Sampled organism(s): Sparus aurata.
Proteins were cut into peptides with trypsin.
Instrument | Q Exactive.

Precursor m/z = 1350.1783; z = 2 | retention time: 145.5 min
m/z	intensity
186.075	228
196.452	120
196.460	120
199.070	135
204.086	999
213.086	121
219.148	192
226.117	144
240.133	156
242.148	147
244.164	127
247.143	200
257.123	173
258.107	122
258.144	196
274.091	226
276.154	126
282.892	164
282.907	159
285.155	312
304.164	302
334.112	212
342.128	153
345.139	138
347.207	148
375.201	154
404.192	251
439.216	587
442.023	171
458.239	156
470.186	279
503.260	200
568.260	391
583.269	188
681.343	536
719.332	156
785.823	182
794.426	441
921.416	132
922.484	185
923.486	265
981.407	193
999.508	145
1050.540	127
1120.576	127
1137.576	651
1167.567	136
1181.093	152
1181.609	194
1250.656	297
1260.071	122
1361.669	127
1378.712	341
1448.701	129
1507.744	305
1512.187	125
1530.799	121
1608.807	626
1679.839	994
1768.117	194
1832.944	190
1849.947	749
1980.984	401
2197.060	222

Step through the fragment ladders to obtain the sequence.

Precursor m/z 1350.1783 at 2+ works out to 2698.342 Da neutral mass.

y series, C-terminal residue first, counted from water plus a proton (19.018):
y2 276.154: +257.136 = a mass that would fit A + W, or E + K, or R + T
y3 439.216: +163.062 = Y
y4 568.260: +129.044 = E
y5 681.343: +113.083 = L/I
y6 794.426: +113.083 = L/I
y7 922.484: +128.058 = Q
y8 1050.540: +128.056 = Q
y9 1137.576: +87.036 = S
y10 1250.656: +113.080 = L/I
y11 1378.712: +128.056 = Q
y12 1507.744: +129.032 = E
y13 1608.807: +101.063 = T
y14 1679.839: +71.032 = A
y16 1849.947: +170.108 = a mass that would fit A + V, or G + L/I
y17 1980.984: +131.037 = M
y19 2197.060: +216.076 = a mass that would fit D + T, or E + S
Remaining mass between the last y ion and MH+: 502.29 = unidentified residues

In the b series, reading runs from the N-terminus and begins at a proton (1.007):
b2 247.143: +246.136 = a mass that would fit F + V
b3 304.164: +57.021 = G
b4 375.201: +71.037 = A
b5 503.260: +128.059 = Q
b7 719.332: +216.072 = a mass that would fit D + T, or E + S

Sequence with mass gaps: {246.136}GAQ{216.072}M{170.108}ATEQLSQQLLEY{257.136}. Any L could be I.

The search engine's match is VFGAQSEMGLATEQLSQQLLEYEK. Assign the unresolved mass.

- VF: calculated 246.137, observed 246.136
- SE: calculated 216.075, observed 216.072
- GL: calculated 170.106, observed 170.108
- EK: calculated 257.138, observed 257.136
Peptide mass: 2698.316 Da (calculated).

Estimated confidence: highly likely, 90%
Annotation:
1679.839: y14
1849.947: y16
1137.576: y9
1608.807: y13
439.216: y3
681.343: y5
794.426: y6
1980.984: y17
568.260: y4
1378.712: y11
1507.744: y12
304.164: b3
1250.656: y10
404.192: internal FGAQ
2197.060: y19
247.143: b2
503.260: b5
258.144: y2-H2O
219.148: a2
922.484: y7
257.123: internal QQ
719.332: b7
375.201: b4
347.207: a4
242.148: internal QL
345.139: internal QSE
1050.540: y8
276.154: y2
258.107: internal EQ